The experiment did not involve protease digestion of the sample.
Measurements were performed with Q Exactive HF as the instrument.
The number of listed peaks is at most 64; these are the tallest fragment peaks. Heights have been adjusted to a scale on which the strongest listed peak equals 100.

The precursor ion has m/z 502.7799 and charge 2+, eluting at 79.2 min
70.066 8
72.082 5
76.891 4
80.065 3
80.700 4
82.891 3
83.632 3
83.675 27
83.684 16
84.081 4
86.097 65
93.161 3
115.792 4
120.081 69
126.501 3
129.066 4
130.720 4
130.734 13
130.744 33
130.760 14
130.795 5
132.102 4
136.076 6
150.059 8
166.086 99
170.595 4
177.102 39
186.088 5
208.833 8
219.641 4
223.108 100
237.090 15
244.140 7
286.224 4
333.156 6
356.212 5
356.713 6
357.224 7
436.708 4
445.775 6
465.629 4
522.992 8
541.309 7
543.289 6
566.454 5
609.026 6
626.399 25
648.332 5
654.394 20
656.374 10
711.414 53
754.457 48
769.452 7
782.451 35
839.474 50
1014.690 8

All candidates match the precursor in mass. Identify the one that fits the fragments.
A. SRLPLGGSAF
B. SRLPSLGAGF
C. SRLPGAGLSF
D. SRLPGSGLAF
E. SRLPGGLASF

Candidate B, SRLPSLGAGF. b and y ions matched to peaks: 5 for A, 11 for B, 5 for C, 5 for D and 5 for E.

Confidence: very strong, 99%
Ions assigned: 70.066 imm P | 86.097 imm L/I | 120.081 imm F | 129.066 int GA | 166.086 y1 | 186.088 int GAG | 223.108 y2 | 244.140 b2 | 333.156 y4-H2O | 356.212 b7²⁺ | 357.224 b3 | 541.309 b5 | 626.399 a6 | 648.332 y7 | 654.394 b6 | 711.414 b7 | 754.457 a8 | 782.451 b8 | 839.474 b9